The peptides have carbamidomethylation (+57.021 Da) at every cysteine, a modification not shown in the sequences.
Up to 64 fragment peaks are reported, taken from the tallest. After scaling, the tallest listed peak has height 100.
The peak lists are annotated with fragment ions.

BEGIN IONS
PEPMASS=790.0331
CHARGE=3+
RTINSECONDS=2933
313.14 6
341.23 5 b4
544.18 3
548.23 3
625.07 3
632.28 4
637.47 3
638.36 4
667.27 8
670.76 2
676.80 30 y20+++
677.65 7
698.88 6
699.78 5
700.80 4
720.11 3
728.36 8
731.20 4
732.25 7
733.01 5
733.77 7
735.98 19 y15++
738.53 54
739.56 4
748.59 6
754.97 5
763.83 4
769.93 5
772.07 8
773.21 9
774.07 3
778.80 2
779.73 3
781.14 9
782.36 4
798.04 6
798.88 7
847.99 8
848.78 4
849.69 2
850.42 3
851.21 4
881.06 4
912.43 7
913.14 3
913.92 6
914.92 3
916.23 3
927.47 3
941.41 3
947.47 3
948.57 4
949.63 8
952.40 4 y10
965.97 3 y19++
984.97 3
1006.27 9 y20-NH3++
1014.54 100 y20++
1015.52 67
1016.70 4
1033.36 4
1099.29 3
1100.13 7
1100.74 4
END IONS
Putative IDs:
#1 AVGLPTEDDMGNSEVGHN(+0.98)ALGAGR (confidence 0.70)
#2 AVGLPTEDDMGN(+0.98)SEVGHNALGAGR (confidence 0.10)
Localization is not certain.
Measured neutral mass: 2367.077 Da

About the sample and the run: enzyme=trypsin. Fragmented using CID. Fragments were measured at unit resolution, so match them within 0.5 m/z.